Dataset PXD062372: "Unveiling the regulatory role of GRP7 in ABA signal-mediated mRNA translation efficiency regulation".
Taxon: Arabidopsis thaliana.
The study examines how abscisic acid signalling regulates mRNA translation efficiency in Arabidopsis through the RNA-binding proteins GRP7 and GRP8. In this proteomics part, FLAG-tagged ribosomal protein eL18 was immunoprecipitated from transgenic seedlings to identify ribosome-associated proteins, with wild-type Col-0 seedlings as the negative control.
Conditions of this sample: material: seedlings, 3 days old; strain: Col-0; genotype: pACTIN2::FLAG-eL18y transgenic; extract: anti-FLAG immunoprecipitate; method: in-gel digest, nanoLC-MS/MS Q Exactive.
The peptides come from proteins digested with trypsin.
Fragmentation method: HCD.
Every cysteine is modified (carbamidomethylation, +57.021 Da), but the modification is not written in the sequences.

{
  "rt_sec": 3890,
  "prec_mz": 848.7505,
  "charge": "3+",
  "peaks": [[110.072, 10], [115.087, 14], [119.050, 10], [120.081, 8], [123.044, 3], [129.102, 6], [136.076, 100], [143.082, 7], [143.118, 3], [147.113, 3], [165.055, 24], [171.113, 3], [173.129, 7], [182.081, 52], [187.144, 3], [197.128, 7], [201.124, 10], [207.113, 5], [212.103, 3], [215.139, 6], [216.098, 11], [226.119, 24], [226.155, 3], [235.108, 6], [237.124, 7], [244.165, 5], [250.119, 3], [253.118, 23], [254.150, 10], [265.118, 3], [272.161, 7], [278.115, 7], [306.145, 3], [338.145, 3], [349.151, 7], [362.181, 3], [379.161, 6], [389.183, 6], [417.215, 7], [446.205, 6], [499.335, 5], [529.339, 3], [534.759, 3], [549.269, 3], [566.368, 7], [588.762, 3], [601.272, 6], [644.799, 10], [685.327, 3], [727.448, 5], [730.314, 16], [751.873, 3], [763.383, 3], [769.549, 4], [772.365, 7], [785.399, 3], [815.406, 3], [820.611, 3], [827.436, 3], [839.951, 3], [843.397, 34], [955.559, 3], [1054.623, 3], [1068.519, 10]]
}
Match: ASAYAHELPQYGLTVGLTNYAAAY
ID confidence: high
Mods: none | Molecular formula: C117H170N28O36 | Error: -1.4 ppm | Matched intensity: 74% | Backbone bonds with an ion: 8 of 23 | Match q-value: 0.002 | Peptide ends: one end was not made by the enzyme
Assignments:
imm Y: 136.076
y1: 182.081
b8: 843.397
internal PQ: 226.119
y2: 253.118
b7: 730.314
internal AA-CO: 115.087
internal TN: 216.098
internal TV: 201.124
b10: 1068.519
imm H: 110.072
b12^2: 644.799
internal GLT-H2O: 254.150
internal TV-CO: 173.129
internal GLT: 272.161
internal AA: 143.082
internal QYG: 349.151
internal LT-H2O: 197.128
internal NY: 278.115
internal TNY: 379.161
b6: 601.272
internal PQY: 389.183
b5-H2O: 446.205
y2-H2O: 235.108
internal LT: 215.139
a8: 815.406
y3-H2O: 306.145
internal GL-CO: 143.118
internal NY-CO: 250.119
internal AHE: 338.145
b3-H2O: 212.103
b10^2: 534.759
internal GL: 171.113
b14^2: 751.873
internal LT-CO: 187.144